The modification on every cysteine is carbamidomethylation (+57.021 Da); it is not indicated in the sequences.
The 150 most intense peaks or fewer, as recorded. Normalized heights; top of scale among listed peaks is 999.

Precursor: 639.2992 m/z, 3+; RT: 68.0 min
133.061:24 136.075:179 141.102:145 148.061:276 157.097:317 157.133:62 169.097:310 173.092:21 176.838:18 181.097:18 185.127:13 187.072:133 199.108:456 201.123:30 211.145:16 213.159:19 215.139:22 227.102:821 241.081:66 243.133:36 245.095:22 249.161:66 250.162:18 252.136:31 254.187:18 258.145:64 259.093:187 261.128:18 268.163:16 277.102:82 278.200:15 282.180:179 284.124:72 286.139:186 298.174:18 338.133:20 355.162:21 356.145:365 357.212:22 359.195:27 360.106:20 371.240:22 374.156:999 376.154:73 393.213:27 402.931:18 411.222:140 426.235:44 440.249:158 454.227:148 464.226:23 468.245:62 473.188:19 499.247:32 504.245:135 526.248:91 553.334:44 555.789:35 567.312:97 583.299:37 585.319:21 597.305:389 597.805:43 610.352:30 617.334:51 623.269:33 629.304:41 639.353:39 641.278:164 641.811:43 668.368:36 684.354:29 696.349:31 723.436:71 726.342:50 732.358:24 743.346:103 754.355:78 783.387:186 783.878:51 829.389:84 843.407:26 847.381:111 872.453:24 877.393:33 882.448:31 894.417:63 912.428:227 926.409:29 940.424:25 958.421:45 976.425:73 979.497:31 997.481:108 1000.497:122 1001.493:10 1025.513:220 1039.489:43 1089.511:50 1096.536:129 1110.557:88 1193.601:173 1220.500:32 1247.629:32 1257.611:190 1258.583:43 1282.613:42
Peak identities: y1 +E at 148.061, y2 +E at 277.102, y3 +P at 374.156, y7 at 877.393, b2 +VG at 157.097, b3 +E at 286.139, b5 +PA at 454.227, b6 +L at 567.312, b7 +E at 696.349, b9 +DD at 926.409, b10 +L at 1039.489, b12 +KD at 1282.613, b12^2 at 641.811, y2-H2O at 259.093, y3-H2O at 356.145, a3 at 258.145, a5 at 426.235, int(PAL) at 282.180, int(GEP) at 284.124, int(GEPA) at 355.162, int(DLK) at 357.212, int(EDD) at 360.106, int(DLM[Oxidation]) at 376.154, int(EPAL) at 411.222, int(LEDD) at 473.188, int(KDLM[Oxidation]) at 504.245, int(PALED) at 526.248, int(PALEDD) at 641.278
Sequence: VGEPALEDDLKDLM[Oxidation]PEE
Match probability: 0.99
Modified residues: oxidation on M14; Formula: C81H130N18O33S; Calculated monoisotopic mass: 1914.8768 Da; Mass error: -0.6 ppm; Share of listed intensity explained: 38%; Source protein: Dipeptidase (SMACR_06589, A0A8S8ZTT7); Position in protein: 484-500; Measured neutral mass: 1914.876 Da

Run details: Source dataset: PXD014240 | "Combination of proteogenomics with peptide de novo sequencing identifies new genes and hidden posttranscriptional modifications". Sample source (organism): Sordaria macrospora. Sample conditions: strain: R19027 (wild type); genotype: wild type; genome: PRJNA391581; material: mycelium; time: 7 days; medium: BMM liquid medium; method: trypsin digestion, pH 8. The peptides result from digestion with trypsin.